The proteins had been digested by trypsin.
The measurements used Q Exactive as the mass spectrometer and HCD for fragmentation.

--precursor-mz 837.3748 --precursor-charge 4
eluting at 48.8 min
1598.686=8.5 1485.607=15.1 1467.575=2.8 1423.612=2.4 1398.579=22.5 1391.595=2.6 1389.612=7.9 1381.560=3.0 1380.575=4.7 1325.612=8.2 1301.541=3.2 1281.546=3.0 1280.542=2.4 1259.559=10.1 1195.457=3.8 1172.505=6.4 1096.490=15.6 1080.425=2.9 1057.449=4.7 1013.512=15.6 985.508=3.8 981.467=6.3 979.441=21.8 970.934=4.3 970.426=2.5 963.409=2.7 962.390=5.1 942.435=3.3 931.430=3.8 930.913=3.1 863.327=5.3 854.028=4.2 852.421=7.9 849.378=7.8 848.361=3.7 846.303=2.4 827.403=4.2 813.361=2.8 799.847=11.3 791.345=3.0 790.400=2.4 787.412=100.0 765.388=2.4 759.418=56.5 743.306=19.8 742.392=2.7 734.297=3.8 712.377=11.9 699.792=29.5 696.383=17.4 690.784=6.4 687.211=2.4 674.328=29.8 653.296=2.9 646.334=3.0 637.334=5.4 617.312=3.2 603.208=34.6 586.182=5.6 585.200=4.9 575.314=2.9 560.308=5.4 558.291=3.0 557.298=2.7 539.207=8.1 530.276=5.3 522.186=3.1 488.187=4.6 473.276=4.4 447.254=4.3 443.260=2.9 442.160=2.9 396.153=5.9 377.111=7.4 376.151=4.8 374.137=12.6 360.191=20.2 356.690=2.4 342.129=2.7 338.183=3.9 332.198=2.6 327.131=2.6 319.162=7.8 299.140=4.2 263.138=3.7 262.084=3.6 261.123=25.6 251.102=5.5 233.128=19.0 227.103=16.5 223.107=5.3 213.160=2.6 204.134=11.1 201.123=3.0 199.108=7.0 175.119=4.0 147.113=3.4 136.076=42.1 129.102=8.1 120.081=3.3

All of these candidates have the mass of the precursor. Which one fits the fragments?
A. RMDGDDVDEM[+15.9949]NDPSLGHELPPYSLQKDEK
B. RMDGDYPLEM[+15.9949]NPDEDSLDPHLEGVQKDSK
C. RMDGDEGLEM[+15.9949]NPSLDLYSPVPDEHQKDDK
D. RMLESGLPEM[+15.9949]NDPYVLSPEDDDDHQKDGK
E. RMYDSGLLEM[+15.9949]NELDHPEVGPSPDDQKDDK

D, namely RMLESGLPEM[+15.9949]NDPYVLSPEDDDDHQKDGK. Totals of matched b and y ions: 1 for A, 1 for B, 1 for C, 30 for D and 1 for E.

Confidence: very strong
Identified fragments: 147.11 [y(1)+]; 204.13 [y(2)+]; 319.16 [y(3)+]; 447.25 [y(4)+]; 575.31 [y(5)+]; 712.38 [y(6)+]; 356.69 [y(6)++]; 827.40 [y(7)+]; 942.44 [y(8)+]; 1057.45 [y(9)+]; 1398.58 [y(12)+]; 699.79 [y(12)++]; 1485.61 [y(13)+]; 743.31 [y(13)++]; 1598.69 [y(14)+]; 799.85 [y(14)++]; 849.38 [y(15)++]; 930.91 [y(16)++]; 979.44 [y(17)++]; 653.30 [y(17)+++]; 1280.54 [y(22)++]; 854.03 [y(22)+++]; 201.12 [b(3)++]; 530.28 [b(4)+]; 617.31 [b(5)+]; 674.33 [b(6)+]; 787.41 [b(7)+]; 1013.51 [b(9)+]; 1389.61 [b(12)+]; 931.43 [b(16)++]; 129.10 [y(1)-H2O+]; 557.30 [y(5)-H2O+]; 558.29 [y(5)-NH3+]; 1380.58 [y(12)-H2O+]; 1381.56 [y(12)-NH3+]; 690.78 [y(12)-H2O++]; 734.30 [y(13)-H2O++]; 791.35 [y(14)-NH3++]; 970.43 [y(17)-H2O++]; 970.93 [y(17)-NH3++]; 1325.61 [b(12)-CH4SO+]; 646.33 [a(6)+]; 759.42 [a(7)+]; 985.51 [a(9)+]; 199.11 [internal PE-CO]; 213.16 [internal VL]; 227.10 [internal PE]; 233.13 [internal PY-CO]; 261.12 [internal PY]; 262.08 [internal M[+15.9949]N]; 263.14 [internal YV]; 327.13 [internal NDP]; 342.13 [internal PED]; 360.19 [internal PYV]; 374.14 [internal PEM[+15.9949]]; 376.15 [internal DPY]; 377.11 [internal M[+15.9949]ND]; 473.28 [internal PYVL]; 560.31 [internal PYVLS]; 603.21 [internal PEM[+15.9949]ND]; 687.21 [internal PEDDDD]; 136.08 [Y immonium]
Apparently also in the isolation window: YSYYDESQGEIYR (2+), giving 175.12 [y(1)+]; 251.10 [b(2)+]; 338.18 [y(2)+]; 637.33 [y(5)+]; 765.39 [y(6)+]; 852.42 [y(7)+]; 981.47 [y(8)+]; 1096.49 [y(9)+]; 1259.56 [y(10)+]